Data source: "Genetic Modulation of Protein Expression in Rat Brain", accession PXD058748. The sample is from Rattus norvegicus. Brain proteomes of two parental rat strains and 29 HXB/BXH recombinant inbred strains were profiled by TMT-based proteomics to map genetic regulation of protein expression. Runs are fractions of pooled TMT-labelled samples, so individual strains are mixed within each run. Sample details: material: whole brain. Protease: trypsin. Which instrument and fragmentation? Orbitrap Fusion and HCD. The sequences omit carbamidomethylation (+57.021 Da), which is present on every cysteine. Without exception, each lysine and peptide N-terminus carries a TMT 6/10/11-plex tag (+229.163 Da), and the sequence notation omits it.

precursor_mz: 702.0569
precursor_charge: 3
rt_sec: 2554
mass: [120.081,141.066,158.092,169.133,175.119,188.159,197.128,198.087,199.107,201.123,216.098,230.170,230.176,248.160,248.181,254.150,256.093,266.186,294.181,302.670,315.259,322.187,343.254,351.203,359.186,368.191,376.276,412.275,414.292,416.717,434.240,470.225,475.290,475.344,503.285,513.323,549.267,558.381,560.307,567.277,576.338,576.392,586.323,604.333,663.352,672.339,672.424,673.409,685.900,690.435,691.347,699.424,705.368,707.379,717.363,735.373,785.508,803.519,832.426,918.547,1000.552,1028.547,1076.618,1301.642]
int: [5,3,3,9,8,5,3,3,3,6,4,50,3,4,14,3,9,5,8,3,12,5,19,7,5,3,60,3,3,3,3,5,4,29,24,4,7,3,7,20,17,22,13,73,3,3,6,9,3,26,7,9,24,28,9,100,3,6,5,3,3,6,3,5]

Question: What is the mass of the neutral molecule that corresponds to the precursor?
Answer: 2103.149 Da, where the mass equals 3 times (m/z − 1.00728).

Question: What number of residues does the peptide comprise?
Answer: It has 15 residues.

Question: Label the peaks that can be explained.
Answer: y1 +K 376.276; y2 +V 475.344; y3 +T 576.392; y4 +N 690.435; y5 +L 803.519; y6 +D 918.547; y8 +GT 1076.618; b1 +L 343.254; b2 +C 503.285; b3 +T 604.333; b4 +M 735.373; b5 +P 832.426; b7 +PV 1028.547; b10 +GTD 1301.642; y3-H2O 558.381; y4-H2O 672.424; y4-NH3 673.409; y5-H2O 785.508; b3-H2O 586.323; b4-H2O 717.363; a1 315.259; a2 475.290; a3 576.338; a4 707.379; a7 1000.552; internal PV-CO 169.133; internal PV 197.128; internal NT-H2O 198.087; internal TV 201.123; internal NT 216.098; internal PVG 254.150; internal PPV 294.181; internal PPVG 351.203; internal PVGTD 470.225; internal PPVGTD 567.277; intact tag 230.170

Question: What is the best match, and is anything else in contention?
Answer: LCTMPPVGTDLNTVK (firm)

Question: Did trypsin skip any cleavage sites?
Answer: There are none.

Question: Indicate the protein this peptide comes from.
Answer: Microtubule-actin cross-linking factor 1 (Macf1, D3ZHV2), residues 4178 to 4192.

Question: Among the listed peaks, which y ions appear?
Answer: y1, y2, y3, y4, y5, y6 and y8.